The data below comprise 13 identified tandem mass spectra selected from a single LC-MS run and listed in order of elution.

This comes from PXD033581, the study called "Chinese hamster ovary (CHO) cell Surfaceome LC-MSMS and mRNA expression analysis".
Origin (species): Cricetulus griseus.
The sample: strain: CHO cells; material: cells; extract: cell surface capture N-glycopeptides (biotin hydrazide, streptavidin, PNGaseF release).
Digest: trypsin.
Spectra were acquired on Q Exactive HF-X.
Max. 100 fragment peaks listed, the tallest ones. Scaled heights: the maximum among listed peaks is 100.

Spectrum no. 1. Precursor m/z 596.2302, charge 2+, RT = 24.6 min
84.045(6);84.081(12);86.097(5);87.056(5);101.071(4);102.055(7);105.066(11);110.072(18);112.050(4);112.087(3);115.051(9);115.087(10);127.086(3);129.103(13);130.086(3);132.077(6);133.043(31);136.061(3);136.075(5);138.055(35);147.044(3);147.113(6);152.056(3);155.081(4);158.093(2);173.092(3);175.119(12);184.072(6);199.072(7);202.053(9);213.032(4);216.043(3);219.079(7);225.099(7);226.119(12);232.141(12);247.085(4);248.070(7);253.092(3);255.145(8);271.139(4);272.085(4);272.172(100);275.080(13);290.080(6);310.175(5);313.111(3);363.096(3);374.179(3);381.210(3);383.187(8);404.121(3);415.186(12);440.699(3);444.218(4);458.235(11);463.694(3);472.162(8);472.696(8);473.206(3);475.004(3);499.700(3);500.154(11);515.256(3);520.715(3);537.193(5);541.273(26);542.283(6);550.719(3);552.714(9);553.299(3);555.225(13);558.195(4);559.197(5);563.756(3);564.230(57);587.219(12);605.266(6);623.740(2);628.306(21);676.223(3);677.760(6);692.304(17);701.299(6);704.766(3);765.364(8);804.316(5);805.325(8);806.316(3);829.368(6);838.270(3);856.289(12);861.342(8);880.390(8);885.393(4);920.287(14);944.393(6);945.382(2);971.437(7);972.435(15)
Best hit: SC[+58.0055]NHSM[+15.9949]GEPR, good
Fragment matches: y1 at 175.119, y2 at 272.172, y4 at 458.235, y5 at 605.266, y6 at 692.304, y7 at 829.368, y7^2+ at 415.186, y9^2+ at 552.714, b3 at 363.096, b4 at 500.154, b8 at 920.287, y1-NH3 at 158.093, y2-NH3 at 255.145, y5-CH4SO at 541.273, y6-CH4SO at 628.306, y7-CH4SO at 765.364, y7-CH4SO^2+ at 383.187, y8-NH3^2+ at 463.694, y9-CH4SO^2+ at 520.715, b8-CH4SO at 856.289, a4 at 472.162, p-CH4SO^2+ at 564.230, p-H2O^2+ at 587.219, E-H2O immonium at 84.045, N immonium at 87.056, E immonium at 102.055, H immonium at 110.072, R-NH3 immonium at 112.087

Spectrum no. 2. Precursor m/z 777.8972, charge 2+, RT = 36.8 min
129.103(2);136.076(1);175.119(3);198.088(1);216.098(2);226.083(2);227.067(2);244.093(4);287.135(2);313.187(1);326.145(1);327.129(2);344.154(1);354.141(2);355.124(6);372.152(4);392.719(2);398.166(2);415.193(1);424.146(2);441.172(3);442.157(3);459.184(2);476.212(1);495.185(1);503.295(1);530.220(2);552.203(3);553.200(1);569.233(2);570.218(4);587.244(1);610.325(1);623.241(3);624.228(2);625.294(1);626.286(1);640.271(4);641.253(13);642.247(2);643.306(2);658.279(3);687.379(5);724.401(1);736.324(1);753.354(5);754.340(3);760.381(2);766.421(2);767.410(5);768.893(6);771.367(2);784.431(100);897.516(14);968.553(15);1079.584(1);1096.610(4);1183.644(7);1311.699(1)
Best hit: QN(+0.98)QSQALPPSSLQR, firm
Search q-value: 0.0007
Fragment matches: y1 at 175.119, y4 at 503.295, y6 at 687.379, y7 at 784.431, y7^2+ at 392.719, y8 at 897.516, y9 at 968.553, y10 at 1096.610, y11 at 1183.644, y12 at 1311.699, b2 at 244.093, b3 at 372.152, b4 at 459.184, b5 at 587.244, b6 at 658.279, b7 at 771.367, y7-H2O at 766.421, y7-NH3 at 767.410, y10-NH3 at 1079.584, b2-H2O at 226.083, b2-NH3 at 227.067, b3-H2O at 354.141, b3-NH3 at 355.124, b4-H2O at 441.172, b4-NH3 at 442.157, b5-H2O at 569.233, b5-NH3 at 570.218, b6-H2O at 640.271, b6-NH3 at 641.253, b7-H2O at 753.354, b7-NH3 at 754.340, a2 at 216.098, a3 at 344.154, p-H2O^2+ at 768.893, internal-SQA at 287.135, internal-QAL at 313.187, internal-QSQA at 415.193

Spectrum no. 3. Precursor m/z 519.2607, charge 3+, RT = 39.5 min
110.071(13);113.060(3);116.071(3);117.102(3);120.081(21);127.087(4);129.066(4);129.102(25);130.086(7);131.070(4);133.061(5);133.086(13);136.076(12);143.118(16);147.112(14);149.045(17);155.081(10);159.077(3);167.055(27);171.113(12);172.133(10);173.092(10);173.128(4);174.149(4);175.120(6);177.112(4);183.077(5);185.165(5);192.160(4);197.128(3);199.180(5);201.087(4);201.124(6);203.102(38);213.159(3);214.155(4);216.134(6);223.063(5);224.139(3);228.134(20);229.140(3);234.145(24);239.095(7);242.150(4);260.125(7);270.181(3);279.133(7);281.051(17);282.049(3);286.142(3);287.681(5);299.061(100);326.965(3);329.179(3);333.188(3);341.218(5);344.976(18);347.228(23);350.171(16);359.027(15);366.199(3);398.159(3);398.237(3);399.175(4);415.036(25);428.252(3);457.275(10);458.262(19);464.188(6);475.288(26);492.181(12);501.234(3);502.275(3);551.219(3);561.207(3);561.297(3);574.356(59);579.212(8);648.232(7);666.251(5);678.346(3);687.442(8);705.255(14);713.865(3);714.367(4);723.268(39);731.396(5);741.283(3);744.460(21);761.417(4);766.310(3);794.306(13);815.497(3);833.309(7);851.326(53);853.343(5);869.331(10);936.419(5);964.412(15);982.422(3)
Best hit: EAGN(+0.98)HSSGAGLVQISK, good
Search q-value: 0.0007
Fragment matches: y1 at 147.112, y2 at 234.145, y3 at 347.228, y4 at 475.288, y5 at 574.356, y5^2+ at 287.681, y6 at 687.442, y7 at 744.460, y8 at 815.497, y14^2+ at 678.346, y15^2+ at 713.865, b2 at 201.087, b8 at 741.283, b10 at 869.331, b11 at 982.422, y1-H2O at 129.102, y1-NH3 at 130.086, y2-H2O at 216.134, y4-H2O at 457.275, y4-NH3 at 458.262, y4-H2O^2+ at 229.140, y9-NH3^2+ at 428.252, b2-H2O at 183.077, b5-H2O at 492.181, b6-H2O at 579.212, b7-H2O at 666.251, b8-H2O at 723.268, b9-H2O at 794.306, b10-H2O at 851.326, b11-H2O at 964.412, a2 at 173.092, internal-AG at 129.066, internal-GL-CO at 143.118, internal-GL at 171.113, internal-IS-CO at 173.128, internal-LV-CO at 185.165, internal-IS at 201.124, internal-LV at 213.159, internal-QI-CO at 214.155, internal-VQ at 228.134, internal-QI at 242.150, internal-GLV at 270.181, internal-QIS at 329.179, internal-LVQ at 341.218, internal-GLVQ at 398.237, H immonium at 110.071, y15^2+ iso1 at 714.367

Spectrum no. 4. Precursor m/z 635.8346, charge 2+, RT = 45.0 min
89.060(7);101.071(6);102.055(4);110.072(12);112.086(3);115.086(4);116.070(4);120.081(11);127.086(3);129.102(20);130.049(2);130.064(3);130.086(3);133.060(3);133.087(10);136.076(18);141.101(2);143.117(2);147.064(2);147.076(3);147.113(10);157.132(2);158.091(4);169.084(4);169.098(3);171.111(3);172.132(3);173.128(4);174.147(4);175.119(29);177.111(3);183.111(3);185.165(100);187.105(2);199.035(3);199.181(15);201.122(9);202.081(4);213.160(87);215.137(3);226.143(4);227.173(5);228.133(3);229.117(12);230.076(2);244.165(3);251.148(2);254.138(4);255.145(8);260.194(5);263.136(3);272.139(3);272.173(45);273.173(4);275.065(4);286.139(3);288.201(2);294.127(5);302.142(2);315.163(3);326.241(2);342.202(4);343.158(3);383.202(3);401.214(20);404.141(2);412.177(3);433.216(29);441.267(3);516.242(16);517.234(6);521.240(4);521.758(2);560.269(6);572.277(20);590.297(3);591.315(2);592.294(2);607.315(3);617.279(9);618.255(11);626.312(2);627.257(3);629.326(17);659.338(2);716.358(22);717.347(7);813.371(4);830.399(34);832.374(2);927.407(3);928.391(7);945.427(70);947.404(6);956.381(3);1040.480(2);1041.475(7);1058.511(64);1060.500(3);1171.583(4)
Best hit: VLIN(+0.98)NSLDEPR, firm
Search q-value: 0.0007
Fragment matches: y1 at 175.119, y2 at 272.173, y3 at 401.214, y4 at 516.242, y5 at 629.326, y5^2+ at 315.163, y6 at 716.358, y7 at 830.399, y8 at 945.427, y9 at 1058.511, y10 at 1171.583, b2 at 213.160, b3 at 326.241, b4 at 441.267, y1-NH3 at 158.091, y2-NH3 at 255.145, y3-H2O at 383.202, y7-NH3 at 813.371, y9-NH3 at 1041.475, a2 at 185.165, internal-SL-CO at 173.128, internal-SL-H2O at 183.111, internal-SL at 201.122, internal-NS at 202.081, internal-IN(+0.98) at 229.117, internal-N(+0.98)N at 230.076, internal-LIN(+0.98) at 342.202, internal-IN(+0.98)N at 343.158, E immonium at 102.055, R-NH3 immonium at 112.086

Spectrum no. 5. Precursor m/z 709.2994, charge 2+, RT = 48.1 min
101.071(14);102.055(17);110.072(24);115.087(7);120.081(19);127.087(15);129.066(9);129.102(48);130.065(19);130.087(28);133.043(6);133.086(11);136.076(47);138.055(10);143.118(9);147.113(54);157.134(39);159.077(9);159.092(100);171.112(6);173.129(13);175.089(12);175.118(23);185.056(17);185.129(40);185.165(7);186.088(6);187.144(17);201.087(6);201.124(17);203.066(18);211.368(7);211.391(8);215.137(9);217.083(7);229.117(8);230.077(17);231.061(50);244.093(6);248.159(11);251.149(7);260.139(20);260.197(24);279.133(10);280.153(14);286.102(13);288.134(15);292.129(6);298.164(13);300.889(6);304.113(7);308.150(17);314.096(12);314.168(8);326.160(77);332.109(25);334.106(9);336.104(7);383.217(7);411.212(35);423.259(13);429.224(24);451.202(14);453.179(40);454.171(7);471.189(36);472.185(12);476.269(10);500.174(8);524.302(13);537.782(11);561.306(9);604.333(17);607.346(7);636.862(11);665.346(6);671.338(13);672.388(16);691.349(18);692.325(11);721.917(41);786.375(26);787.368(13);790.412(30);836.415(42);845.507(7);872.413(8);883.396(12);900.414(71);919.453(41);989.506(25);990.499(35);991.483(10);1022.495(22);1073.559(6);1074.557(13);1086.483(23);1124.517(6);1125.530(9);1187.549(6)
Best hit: N(+0.98)DTWNN(+0.98)M(+15.99)TYLK, good
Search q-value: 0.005
Fragment matches: y1 at 147.113, y2 at 260.197, y3 at 423.259, y4 at 524.302, y5 at 671.338, y6 at 786.375, y7 at 900.414, y8 at 1086.483, y9 at 1187.549, b2 at 231.061, b3 at 332.109, y1-H2O at 129.102, y1-NH3 at 130.087, y5-CH4SO at 607.346, y7-CH4SO at 836.415, y7-NH3 at 883.396, y8-CH4SO at 1022.495, b3-H2O at 314.096, b4-H2O at 500.174, a2 at 203.066, a3 at 304.113, Y immonium at 136.076, W immonium at 159.092

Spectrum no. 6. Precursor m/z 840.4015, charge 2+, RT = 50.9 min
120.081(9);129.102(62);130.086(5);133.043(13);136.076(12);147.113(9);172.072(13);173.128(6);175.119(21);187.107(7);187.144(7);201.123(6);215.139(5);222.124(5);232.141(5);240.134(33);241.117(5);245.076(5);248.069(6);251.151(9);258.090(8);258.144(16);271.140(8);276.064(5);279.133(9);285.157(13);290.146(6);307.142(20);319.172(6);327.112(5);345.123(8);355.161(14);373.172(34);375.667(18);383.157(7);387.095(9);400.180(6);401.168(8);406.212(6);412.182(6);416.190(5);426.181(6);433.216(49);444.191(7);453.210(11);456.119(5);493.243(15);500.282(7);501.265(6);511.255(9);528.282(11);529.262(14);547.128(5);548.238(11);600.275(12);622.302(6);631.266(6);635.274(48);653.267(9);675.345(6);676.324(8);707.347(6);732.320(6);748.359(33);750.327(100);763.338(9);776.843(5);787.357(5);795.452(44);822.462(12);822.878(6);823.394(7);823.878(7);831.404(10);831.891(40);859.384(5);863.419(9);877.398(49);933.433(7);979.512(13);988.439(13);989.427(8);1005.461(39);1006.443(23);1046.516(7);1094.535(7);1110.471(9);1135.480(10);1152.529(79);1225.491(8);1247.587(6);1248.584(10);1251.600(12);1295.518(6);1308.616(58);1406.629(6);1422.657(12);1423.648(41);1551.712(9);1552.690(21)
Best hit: KENGVFQEISN(+0.98)NSGR, firm
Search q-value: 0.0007
Fragment matches: y1 at 175.119, y2 at 232.141, y3 at 319.172, y4 at 433.216, y5 at 548.238, y6 at 635.274, y7 at 748.359, y8 at 877.398, y9 at 1005.461, y10 at 1152.529, y11 at 1251.600, y12 at 1308.616, y13 at 1422.657, y14 at 1551.712, b2 at 258.144, b5 at 528.282, b6 at 675.345, b11 at 1247.587, y4-NH3 at 416.190, y8-H2O at 859.384, y9-NH3 at 988.439, b2-H2O at 240.134, b2-NH3 at 241.117, b3-NH3 at 355.161, b4-NH3 at 412.182, b5-NH3 at 511.255, a5 at 500.282, p-H2O^2+ at 831.404, p-NH3^2+ at 831.891, internal-NG at 172.072, internal-IS-CO at 173.128, internal-IS at 201.123, internal-NGV at 271.140, internal-ENGV at 400.180, F immonium at 120.081

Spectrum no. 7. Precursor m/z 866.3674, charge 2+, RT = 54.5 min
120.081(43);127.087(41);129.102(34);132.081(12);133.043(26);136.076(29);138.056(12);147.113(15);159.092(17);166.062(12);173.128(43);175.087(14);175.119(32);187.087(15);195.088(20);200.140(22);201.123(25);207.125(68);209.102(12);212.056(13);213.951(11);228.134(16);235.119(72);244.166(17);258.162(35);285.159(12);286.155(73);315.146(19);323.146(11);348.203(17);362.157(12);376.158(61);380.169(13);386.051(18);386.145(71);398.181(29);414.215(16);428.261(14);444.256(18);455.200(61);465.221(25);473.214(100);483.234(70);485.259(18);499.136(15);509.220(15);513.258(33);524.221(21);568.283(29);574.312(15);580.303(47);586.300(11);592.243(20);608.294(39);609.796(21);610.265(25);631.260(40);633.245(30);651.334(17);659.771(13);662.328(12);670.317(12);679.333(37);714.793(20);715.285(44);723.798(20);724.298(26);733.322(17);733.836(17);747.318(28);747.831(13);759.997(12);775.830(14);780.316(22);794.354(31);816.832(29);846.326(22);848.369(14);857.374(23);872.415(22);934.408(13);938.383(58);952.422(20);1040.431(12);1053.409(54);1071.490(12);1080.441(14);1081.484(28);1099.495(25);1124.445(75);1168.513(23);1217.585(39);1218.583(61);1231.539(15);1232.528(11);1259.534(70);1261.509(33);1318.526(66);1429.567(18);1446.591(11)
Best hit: VWQGHANASFC[+58.0055]PHGY, good
Fragment matches: y3 at 376.158, y4 at 473.214, y9 at 1053.409, y10 at 1124.445, y11 at 1261.509, y11^2+ at 631.260, y12 at 1318.526, y12^2+ at 659.771, y13 at 1446.591, y13^2+ at 723.798, y14^2+ at 816.832, b2 at 286.155, b3 at 414.215, b5 at 608.294, b6 at 679.333, b11 at 1259.534, b13^2+ at 747.318, b14^2+ at 775.830, y13-NH3 at 1429.567, y13-H2O^2+ at 714.793, y13-NH3^2+ at 715.285, b9-NH3 at 934.408, b10-NH3 at 1081.484, a2 at 258.162, a5 at 580.303, a6 at 651.334, a11 at 1231.539, p-H2O^2+ at 857.374, internal-QGH at 323.146, internal-GHAN at 380.169, F immonium at 120.081, Y immonium at 136.076, W immonium at 159.092, y13^2+ iso1 at 724.298

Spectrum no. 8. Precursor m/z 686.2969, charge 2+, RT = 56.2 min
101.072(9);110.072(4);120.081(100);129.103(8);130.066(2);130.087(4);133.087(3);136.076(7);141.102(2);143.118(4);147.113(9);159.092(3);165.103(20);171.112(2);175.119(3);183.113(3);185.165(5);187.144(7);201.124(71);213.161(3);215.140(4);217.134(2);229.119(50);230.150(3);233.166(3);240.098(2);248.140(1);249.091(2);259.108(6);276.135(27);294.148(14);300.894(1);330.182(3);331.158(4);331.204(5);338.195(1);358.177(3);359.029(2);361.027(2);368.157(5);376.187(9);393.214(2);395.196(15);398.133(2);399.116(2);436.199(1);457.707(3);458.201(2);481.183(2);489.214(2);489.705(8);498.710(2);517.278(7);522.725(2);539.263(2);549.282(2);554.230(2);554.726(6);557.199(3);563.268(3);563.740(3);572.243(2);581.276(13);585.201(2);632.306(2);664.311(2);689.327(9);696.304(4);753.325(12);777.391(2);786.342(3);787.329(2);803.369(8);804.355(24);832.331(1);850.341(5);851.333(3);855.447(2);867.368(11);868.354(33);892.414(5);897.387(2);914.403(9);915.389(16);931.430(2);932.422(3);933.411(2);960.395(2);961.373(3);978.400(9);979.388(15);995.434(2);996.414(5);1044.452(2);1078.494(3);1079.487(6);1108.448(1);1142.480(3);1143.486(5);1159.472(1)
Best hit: DLFQN(+0.98)GN(+0.98)WTM(+15.99)K, firm
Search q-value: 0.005
Fragment matches: y1 at 147.113, y2 at 294.148, y3 at 395.196, y4 at 581.276, y5 at 696.304, y6 at 753.325, y7 at 868.354, y8 at 996.414, y8^2+ at 498.710, y9 at 1143.486, y9^2+ at 572.243, b2 at 229.119, b3 at 376.187, y1-H2O at 129.103, y1-NH3 at 130.087, y2-CH4SO at 230.150, y4-CH4SO at 517.278, y4-H2O at 563.268, y5-CH4SO at 632.306, y6-CH4SO at 689.327, y6-H2O^2+ at 368.157, y7-CH4SO at 804.355, y7-H2O at 850.341, y7-NH3 at 851.333, y8-H2O at 978.400, y8-NH3 at 979.388, y8-H2O^2+ at 489.705, y9-CH4SO at 1079.487, b3-H2O at 358.177, a2 at 201.124, internal-FQ-CO at 248.140, internal-TM(+15.99) at 249.091, internal-FQ at 276.135, Q immonium at 101.072, F immonium at 120.081, W immonium at 159.092

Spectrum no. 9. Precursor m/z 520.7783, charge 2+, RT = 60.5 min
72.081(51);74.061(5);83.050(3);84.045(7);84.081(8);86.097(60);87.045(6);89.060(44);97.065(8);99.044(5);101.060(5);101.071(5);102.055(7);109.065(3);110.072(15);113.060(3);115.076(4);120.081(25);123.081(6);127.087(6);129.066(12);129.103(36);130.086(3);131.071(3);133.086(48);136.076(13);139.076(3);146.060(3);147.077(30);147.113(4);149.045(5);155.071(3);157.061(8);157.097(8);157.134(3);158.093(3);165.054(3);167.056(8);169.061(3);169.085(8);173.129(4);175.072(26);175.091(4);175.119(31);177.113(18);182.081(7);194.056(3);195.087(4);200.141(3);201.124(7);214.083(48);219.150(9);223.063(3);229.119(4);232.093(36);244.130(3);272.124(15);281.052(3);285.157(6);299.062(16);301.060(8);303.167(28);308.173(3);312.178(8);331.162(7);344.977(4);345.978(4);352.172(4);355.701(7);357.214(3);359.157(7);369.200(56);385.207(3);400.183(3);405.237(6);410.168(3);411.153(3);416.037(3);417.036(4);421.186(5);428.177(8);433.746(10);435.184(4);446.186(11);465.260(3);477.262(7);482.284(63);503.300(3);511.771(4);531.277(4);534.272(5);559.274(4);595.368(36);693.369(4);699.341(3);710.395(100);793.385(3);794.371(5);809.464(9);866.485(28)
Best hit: SSGVDIIGHR, firm
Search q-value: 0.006
Specificity: one end was not made by the enzyme
Fragment matches: y1 at 175.119, y2 at 312.178, y3 at 369.200, y4 at 482.284, y5 at 595.368, y6 at 710.395, y6^2+ at 355.701, y7 at 809.464, y7^2+ at 405.237, y8 at 866.485, y8^2+ at 433.746, y9^2+ at 477.262, b2 at 175.072, b3 at 232.093, b4 at 331.162, b5 at 446.186, b6 at 559.274, y1-NH3 at 158.093, y3-NH3 at 352.172, y4-NH3 at 465.260, y6-NH3 at 693.369, b2-H2O at 157.061, b3-H2O at 214.083, b5-H2O at 428.177, a2 at 147.077, a4 at 303.167, a6 at 531.277, p-H2O^2+ at 511.771, internal-GV-CO at 129.103, internal-GV at 157.097, internal-GH at 195.087, internal-DI-CO at 201.124, internal-DI at 229.119, internal-SGV at 244.130, internal-GVD at 272.124, internal-IGH at 308.173, internal-SGVD at 359.157, internal-GVDI at 385.207, V immonium at 72.081, L/I immonium at 86.097, H immonium at 110.072

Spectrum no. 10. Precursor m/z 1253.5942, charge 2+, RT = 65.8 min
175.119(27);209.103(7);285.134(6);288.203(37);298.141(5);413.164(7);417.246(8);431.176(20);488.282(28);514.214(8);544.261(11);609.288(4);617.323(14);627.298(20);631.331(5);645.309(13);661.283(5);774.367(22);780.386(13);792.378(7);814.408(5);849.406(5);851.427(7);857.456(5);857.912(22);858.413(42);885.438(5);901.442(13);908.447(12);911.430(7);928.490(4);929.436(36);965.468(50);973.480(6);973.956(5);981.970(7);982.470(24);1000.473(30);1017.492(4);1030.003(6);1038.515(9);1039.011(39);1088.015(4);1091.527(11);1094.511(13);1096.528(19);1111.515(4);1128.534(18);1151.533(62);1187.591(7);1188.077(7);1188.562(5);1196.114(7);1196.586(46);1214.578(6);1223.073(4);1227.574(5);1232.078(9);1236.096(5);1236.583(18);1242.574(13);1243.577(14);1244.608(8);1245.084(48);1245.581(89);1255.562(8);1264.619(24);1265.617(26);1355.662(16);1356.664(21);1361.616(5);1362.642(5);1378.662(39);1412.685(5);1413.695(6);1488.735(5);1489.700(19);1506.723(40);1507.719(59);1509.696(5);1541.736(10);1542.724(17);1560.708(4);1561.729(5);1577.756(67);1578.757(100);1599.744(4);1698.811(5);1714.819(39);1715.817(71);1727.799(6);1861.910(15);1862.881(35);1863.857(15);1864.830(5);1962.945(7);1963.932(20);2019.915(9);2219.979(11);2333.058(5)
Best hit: N(+0.98)SLN(+0.98)LTFHAQNLGEGGAYEAELR, firm
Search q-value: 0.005
Fragment matches: y1 at 175.119, y2 at 288.203, y3 at 417.246, y4 at 488.282, y5 at 617.323, y6 at 780.386, y7 at 851.427, y8 at 908.447, y9 at 965.468, y10 at 1094.511, y11 at 1151.533, y12 at 1264.619, y13 at 1378.662, y14 at 1506.723, y15 at 1577.756, y16 at 1714.819, y16^2+ at 857.912, y18 at 1962.945, y18^2+ at 981.970, y19^2+ at 1038.515, b4 at 431.176, b5 at 544.261, b6 at 645.309, b7 at 792.378, b8 at 929.436, b9 at 1000.473, b10 at 1128.534, b11 at 1242.574, b12 at 1355.662, b13 at 1412.685, b14 at 1541.736, y14-NH3 at 1489.700, y16-NH3^2+ at 849.406, y19-NH3^2+ at 1030.003, b3-H2O at 298.141, b4-H2O at 413.164, b6-H2O at 627.298, b7-H2O at 774.367, b8-H2O at 911.430, b9-H2O at 982.470, b10-NH3 at 1111.515, a8 at 901.442, a11 at 1214.578, p-NH3^2+ at 1245.084, internal-HA at 209.103, internal-FH at 285.134, y16^2+ iso1 at 858.413, b11 iso1 at 1243.577, p-NH3^2+ iso1 at 1245.581, y12 iso1 at 1265.617, b12 iso1 at 1356.664, b13 iso1 at 1413.695, y14 iso1 at 1507.719, y15 iso1 at 1578.757, y16 iso1 at 1715.817

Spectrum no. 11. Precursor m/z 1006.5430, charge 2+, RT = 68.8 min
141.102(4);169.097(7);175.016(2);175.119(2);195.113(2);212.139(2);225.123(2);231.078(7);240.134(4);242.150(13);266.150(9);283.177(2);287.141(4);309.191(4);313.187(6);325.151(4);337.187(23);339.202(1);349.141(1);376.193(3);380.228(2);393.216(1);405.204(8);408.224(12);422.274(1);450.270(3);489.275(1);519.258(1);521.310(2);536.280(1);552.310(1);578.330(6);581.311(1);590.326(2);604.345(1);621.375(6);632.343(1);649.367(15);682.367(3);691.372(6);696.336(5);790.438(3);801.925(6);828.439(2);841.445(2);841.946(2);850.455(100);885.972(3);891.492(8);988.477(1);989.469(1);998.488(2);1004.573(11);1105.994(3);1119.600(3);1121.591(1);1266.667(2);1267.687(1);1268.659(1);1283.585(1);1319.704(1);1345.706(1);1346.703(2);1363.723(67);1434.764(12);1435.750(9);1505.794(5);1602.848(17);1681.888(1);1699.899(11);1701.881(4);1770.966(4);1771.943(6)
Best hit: LQAPPAAPFN(+0.98)ITVTTINSR, firm
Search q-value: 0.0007
Fragment matches: y1 at 175.119, y3 at 376.193, y4 at 489.275, y5 at 590.326, y6 at 691.372, y7 at 790.438, y8 at 891.492, y9 at 1004.573, y10 at 1119.600, y11 at 1266.667, y12 at 1363.723, y12^2+ at 682.367, y13 at 1434.764, y14 at 1505.794, y15 at 1602.848, y15^2+ at 801.925, y16 at 1699.899, y16^2+ at 850.455, y17^2+ at 885.972, b2 at 242.150, b3 at 313.187, b6 at 578.330, b7 at 649.367, b11 at 1121.591, y12-H2O at 1345.706, y12-NH3 at 1346.703, y16-H2O at 1681.888, y16-H2O^2+ at 841.445, y16-NH3^2+ at 841.946, b2-NH3 at 225.123, b4-NH3 at 393.216, b7-NH3 at 632.343, a7 at 621.375, internal-AP-CO at 141.102, internal-AP at 169.097, internal-PP at 195.113, internal-PAA at 240.134, internal-APP at 266.150, internal-APPA at 337.187, internal-PPAAPF at 581.311

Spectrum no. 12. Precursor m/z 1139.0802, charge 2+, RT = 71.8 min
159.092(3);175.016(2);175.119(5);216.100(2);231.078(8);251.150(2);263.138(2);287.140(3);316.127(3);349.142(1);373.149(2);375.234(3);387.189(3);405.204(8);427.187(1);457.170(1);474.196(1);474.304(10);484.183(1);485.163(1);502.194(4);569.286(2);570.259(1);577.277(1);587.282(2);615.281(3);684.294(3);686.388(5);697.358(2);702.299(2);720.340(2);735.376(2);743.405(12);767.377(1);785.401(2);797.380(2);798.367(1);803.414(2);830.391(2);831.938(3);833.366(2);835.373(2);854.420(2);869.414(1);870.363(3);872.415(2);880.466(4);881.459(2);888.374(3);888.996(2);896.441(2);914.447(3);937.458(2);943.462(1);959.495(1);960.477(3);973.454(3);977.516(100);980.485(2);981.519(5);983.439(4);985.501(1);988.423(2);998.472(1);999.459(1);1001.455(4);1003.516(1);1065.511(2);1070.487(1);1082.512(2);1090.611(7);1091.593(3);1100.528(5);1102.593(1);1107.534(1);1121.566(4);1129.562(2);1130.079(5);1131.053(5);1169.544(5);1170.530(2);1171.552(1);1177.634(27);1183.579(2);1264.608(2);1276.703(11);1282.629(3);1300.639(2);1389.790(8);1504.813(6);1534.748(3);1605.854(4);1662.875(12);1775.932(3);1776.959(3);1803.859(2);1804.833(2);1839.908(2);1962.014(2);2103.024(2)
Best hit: WEGELGTDLVSIPHGPN(+0.98)VTVR, firm
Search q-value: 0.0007
Fragment matches: y1 at 175.119, y3 at 375.234, y4 at 474.304, y6 at 686.388, y7 at 743.405, y8 at 880.466, y9 at 977.516, y10 at 1090.611, y11 at 1177.634, y12 at 1276.703, y13 at 1389.790, y14 at 1504.813, y15 at 1605.854, y16 at 1662.875, y16^2+ at 831.938, y19 at 1962.014, y19^2+ at 981.519, b2 at 316.127, b3 at 373.149, b4 at 502.194, b5 at 615.281, b8 at 888.374, b9 at 1001.455, b10 at 1100.528, b12 at 1300.639, b14 at 1534.748, b17 at 1803.859, b20 at 2103.024, y9-H2O at 959.495, y9-NH3 at 960.477, b4-H2O at 484.183, b8-H2O at 870.363, b9-H2O at 983.439, b10-H2O at 1082.512, b11-H2O at 1169.544, b12-H2O at 1282.629, b18-NH3^2+ at 943.462, a4 at 474.196, a5 at 587.282, p-H2O^2+ at 1130.079, internal-LGTD at 387.189, W immonium at 159.092

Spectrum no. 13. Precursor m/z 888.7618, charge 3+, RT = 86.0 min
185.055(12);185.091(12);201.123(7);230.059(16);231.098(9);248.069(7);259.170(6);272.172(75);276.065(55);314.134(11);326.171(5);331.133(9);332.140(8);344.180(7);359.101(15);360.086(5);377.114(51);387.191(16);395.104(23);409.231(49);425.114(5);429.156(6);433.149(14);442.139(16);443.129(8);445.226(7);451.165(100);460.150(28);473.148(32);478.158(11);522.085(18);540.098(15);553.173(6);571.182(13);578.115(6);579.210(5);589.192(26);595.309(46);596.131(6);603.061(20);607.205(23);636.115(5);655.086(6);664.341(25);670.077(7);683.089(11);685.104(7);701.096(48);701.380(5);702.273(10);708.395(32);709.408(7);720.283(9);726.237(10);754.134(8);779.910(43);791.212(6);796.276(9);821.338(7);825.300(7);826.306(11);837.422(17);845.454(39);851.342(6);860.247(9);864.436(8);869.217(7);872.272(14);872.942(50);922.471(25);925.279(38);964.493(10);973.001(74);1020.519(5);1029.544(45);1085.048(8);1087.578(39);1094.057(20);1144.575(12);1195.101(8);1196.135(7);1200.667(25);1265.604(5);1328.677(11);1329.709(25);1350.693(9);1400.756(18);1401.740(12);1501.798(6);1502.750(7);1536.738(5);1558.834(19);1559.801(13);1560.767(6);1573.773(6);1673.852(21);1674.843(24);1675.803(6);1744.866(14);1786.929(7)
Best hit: C[+58.0055]NTTEITVAN[+0.9840]GTAELLEHIWHPR, good
Fragment matches: y2 at 272.172, y3 at 409.231, y4 at 595.309, y5 at 708.395, y6 at 845.454, y8 at 1087.578, y9 at 1200.667, y10 at 1329.709, y11 at 1400.756, y12 at 1501.798, y13 at 1558.834, y13^2+ at 779.910, y14 at 1673.852, y14^2+ at 837.422, y15 at 1744.866, y15^2+ at 872.942, y16^2+ at 922.471, y17^2+ at 973.001, y18^2+ at 1029.544, y19^2+ at 1094.057, y20^2+ at 1144.575, y21^2+ at 1195.101, b2 at 276.065, b3 at 377.114, b4 at 478.158, b5 at 607.205, b6 at 720.283, b7 at 821.338, y15-NH3^2+ at 864.436, y17-NH3^2+ at 964.493, y18-H2O^2+ at 1020.519, y19-H2O^2+ at 1085.048, b3-H2O at 359.101, b3-NH3 at 360.086, b4-H2O at 460.150, b5-H2O at 589.192, b6-H2O at 702.273, a2 at 248.069, a5 at 579.210, internal-TV at 201.123, internal-TE at 231.098, internal-TEI-H2O at 326.171, internal-TEI at 344.180, internal-TVAN[+0.9840] at 387.191, internal-TTEI at 445.226, y14 iso1 at 1674.843